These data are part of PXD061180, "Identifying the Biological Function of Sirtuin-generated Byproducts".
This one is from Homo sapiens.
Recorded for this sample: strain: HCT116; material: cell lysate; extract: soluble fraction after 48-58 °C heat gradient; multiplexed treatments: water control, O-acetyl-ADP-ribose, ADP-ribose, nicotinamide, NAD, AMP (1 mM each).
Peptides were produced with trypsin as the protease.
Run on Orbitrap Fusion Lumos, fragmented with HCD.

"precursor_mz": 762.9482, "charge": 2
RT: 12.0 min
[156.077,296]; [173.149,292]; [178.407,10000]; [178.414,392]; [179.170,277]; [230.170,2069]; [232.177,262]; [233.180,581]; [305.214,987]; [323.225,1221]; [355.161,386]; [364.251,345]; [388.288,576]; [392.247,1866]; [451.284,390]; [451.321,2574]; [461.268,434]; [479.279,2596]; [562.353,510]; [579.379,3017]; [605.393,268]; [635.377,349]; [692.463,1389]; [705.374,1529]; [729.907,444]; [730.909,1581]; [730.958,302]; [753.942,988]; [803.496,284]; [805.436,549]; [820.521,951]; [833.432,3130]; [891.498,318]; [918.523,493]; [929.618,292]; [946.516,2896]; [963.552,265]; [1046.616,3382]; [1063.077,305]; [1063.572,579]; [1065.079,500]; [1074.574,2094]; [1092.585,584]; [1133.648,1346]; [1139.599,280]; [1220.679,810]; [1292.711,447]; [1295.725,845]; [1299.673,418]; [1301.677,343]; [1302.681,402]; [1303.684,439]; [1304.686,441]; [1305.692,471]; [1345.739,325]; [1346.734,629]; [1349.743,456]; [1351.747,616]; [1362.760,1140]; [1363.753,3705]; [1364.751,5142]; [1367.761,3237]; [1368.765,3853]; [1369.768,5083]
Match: (+304.21)-SSPEQIQK(+304.21)
P(correct): 99%
Modifications: a TMTpro tag on the N-terminus and a TMTpro tag on K8
Chemical formula: C54[13C]14H115N13[15N]4O21
Mass error: +0.9 ppm
Bonds covered: 6 of 7
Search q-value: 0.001
Observed mass: 1523.882 Da
Specificity: one end was not made by the enzyme
Residues whose order the peaks leave open: P3-E4
Peak identities:
305.214: whole tag
355.161: PEQ internal
364.251: a1
392.247: b1
451.284: a2
451.321: y1
461.268: b2-H2O
479.279: b2
562.353: y2-NH3
579.379: y2
692.463: y3
705.374: b4
753.942: precursor-H2O(2+)
803.496: y4-NH3
805.436: a5
820.521: y4
833.432: b5
918.523: a6
946.516: b6
1046.616: y6
1074.574: b7
1133.648: y7